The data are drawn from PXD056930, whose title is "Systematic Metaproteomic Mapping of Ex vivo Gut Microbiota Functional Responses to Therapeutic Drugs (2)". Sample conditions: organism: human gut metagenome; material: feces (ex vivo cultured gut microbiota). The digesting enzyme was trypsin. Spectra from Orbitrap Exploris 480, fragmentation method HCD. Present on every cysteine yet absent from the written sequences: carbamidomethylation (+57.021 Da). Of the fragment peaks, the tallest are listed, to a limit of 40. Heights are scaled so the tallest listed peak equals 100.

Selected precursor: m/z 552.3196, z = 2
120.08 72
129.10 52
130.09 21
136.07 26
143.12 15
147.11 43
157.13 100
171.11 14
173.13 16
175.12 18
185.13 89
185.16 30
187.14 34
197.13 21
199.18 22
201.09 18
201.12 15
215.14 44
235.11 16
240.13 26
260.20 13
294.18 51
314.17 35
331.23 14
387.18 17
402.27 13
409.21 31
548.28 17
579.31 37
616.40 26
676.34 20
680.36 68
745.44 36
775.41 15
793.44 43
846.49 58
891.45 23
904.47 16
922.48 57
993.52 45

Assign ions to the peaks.
147.11 y(1) +K; 260.20 y(2) +I; 331.23 y(3) +A; 402.27 y(4) +A; 616.40 y(6) +TL; 745.44 y(7) +E; 846.49 y(8) +T; 129.10 y(1)-18; 130.09 y(1)-17; 240.13 b(3)-18

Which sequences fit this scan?
  GSLTETLAAIK: high, 99%

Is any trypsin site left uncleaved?
No missed sites.

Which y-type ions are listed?
y1, y2, y3, y4, y6, y7 and y8.